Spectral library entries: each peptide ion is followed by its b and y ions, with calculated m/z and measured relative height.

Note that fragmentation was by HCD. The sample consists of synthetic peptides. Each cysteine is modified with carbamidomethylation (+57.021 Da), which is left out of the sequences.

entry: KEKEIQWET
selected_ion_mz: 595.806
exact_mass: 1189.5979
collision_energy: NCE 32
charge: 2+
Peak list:
120.066  49% "y1+"
249.108  18% "y2+"
258.145  16% "b2+"
378.716  4% "b6++"
386.240  17% "b3+"
435.187  18% "y3+"
471.756  28% "b7++"
515.282  18% "b4+"
536.277  63% "b8++"
563.246  7% "y4+"
628.366  45% "b5+"
756.425  100% "b6+"
933.468  11% "y7+"
942.504  87% "b7+"
1062.510  10% "y8+"
1071.547  21% "b8+"
$$$$

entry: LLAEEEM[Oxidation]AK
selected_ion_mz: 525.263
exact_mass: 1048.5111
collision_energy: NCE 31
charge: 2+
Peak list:
147.113  8% "y1+"
218.150  2% "y2+"
227.175  50% "b2+"
298.213  7% "b3+"
365.185  5% "y3+"
376.660  1% "y6++"
412.179  2% "y7++"
427.255  1% "b4+"
468.721  5% "y8++"
494.228  6% "y4+"
623.271  16% "y5+"
752.313  20% "y6+"
823.350  100% "y7+"
903.413  1% "b8+"
936.434  14% "y8+"
$$$$

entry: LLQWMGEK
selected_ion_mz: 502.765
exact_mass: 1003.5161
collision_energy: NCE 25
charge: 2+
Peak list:
147.113  3% "y1+"
227.175  35% "b2+"
333.177  10% "y3+"
355.234  10% "b3+"
389.681  14% "y6++"
446.223  9% "y7++"
464.217  8% "y4+"
650.297  39% "y5+"
778.355  100% "y6+"
891.439  18% "y7+"
$$$$

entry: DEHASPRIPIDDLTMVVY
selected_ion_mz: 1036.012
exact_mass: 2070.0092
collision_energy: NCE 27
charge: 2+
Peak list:
182.081  2% "y1+"
281.150  4% "y2+"
382.136  4% "b3+"
453.173  6% "b4+"
540.205  6% "b5+"
558.793  2% "b10++"
616.307  3% "b11++"
673.820  13% "b12++"
730.362  16% "b13++"
780.886  67% "b14++"
846.406  62% "b15++"
895.941  100% "b16++"
906.443  8% "b8+"
945.475  46% "b17++"
$$$$

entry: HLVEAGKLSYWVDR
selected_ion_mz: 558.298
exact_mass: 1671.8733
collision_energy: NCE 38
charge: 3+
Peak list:
175.119  70% "y1+"
240.134  3% "b4++"
251.150  100% "b2+"
290.146  10% "y2+"
350.219  20% "b3+"
369.682  1% "y5++"
389.214  24% "y3+"
424.753  6% "b8++"
468.269  2% "b9++"
479.261  19% "b4+"
533.788  3% "y8++"
549.801  1% "b10++"
550.298  16% "b5+"
562.298  5% "y9++"
575.294  53% "y4+"
597.817  6% "y10++"
607.320  23% "b6+"
662.338  3% "y11++"
711.872  5% "y12++"
735.415  9% "b7+"
738.357  37% "y5+"
768.414  1% "y13++"
825.389  98% "y6+"
938.473  44% "y7+"
1066.568  3% "y8+"
1123.589  7% "y9+"
1194.627  9% "y10+"
1323.669  4% "y11+"
$$$$

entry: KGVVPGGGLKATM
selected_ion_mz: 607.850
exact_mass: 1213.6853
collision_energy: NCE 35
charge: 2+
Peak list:
150.058  27% "y1+"
186.124  8% "b2+"
251.106  20% "y2+"
285.192  37% "b3+"
322.143  2% "y3+"
384.261  100% "b4+"
416.223  6% "y9++"
450.238  17% "y4+"
482.801  18% "b11++"
533.324  10% "b12++"
563.322  30% "y5+"
652.378  8% "b8+"
677.365  3% "y7+"
734.387  7% "y8+"
765.462  27% "b9+"
831.439  88% "y9+"
893.557  7% "b10+"
930.508  11% "y10+"
964.594  4% "b11+"
1086.598  5% "y12+"
$$$$

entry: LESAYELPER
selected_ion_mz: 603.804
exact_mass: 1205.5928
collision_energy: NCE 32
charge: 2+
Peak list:
175.119  29% "y1+"
243.134  71% "b2+"
304.162  4% "y2+"
330.166  15% "b3+"
401.214  44% "y3+"
403.706  7% "y6++"
514.298  39% "y4+"
564.266  6% "b5+"
643.341  38% "y5+"
806.393  49% "b7+"
806.404  49% "y6+"
877.441  21% "y7+"
964.473  100% "y8+"
1093.516  11% "y9+"
$$$$

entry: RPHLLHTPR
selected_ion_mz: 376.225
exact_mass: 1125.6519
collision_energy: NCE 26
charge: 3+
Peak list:
175.119  39% "y1+"
196.114  6% "b3++"
252.656  35% "b4++"
254.161  27% "b2+"
255.643  59% "y4++"
272.172  35% "y2+"
309.198  12% "b5++"
312.185  10% "y5++"
373.219  67% "y3+"
377.727  7% "b6++"
391.220  73% "b3+"
437.256  14% "y7++"
485.783  5% "y8++"
504.304  66% "b4+"
510.278  100% "y4+"
617.388  58% "b5+"
623.362  42% "y5+"
736.446  7% "y6+"
$$$$